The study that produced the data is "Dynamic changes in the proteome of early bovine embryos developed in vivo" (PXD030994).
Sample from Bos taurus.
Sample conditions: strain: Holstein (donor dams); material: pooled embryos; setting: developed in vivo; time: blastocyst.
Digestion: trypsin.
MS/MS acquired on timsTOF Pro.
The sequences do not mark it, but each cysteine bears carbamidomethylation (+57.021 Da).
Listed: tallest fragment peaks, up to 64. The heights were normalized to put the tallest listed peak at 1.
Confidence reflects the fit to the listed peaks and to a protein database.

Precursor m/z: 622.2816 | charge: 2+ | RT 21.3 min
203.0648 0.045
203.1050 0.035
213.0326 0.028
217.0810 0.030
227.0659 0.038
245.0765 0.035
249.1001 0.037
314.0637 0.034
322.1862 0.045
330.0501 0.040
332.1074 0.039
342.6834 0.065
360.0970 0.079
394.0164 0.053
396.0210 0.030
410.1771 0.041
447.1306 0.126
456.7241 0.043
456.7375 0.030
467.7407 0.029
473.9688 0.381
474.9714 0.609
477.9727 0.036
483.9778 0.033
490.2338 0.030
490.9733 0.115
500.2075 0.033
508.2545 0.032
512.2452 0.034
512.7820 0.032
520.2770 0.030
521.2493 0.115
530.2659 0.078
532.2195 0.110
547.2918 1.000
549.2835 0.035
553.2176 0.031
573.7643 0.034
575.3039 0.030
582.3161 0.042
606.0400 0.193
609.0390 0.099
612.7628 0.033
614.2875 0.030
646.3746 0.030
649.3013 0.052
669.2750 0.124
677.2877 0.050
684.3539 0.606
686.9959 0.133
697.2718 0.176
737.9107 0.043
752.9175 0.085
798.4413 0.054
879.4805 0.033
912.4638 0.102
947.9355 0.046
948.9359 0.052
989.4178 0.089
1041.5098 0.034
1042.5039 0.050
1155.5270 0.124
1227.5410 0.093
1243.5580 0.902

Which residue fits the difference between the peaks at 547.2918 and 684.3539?
The spacing comes out at 137.0621. That corresponds to histidine (H), residue mass 137.0589.

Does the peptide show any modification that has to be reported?
No.

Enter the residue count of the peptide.
Number of residues: 10.

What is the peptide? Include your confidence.
SDEDIHPQFR
Assignment confidence: near certain
Other candidates: -

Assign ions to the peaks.
b(2) 203.0648 | y(2) 322.1862 | b(3) 332.1074 | y(5)^2+ 342.6834 | b(4) 447.1306 | y(7)^2+ 456.7375 | y(8)-H2O^2+ 512.2452 | y(8)^2+ 521.2493 | y(4)-NH3 530.2659 | y(4) 547.2918 | y(5) 684.3539 | b(6) 697.2718 | y(7) 912.4638 | y(8) 1041.5098 | prec 1243.5580

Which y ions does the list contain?
y2, y4, y5, y7 and y8.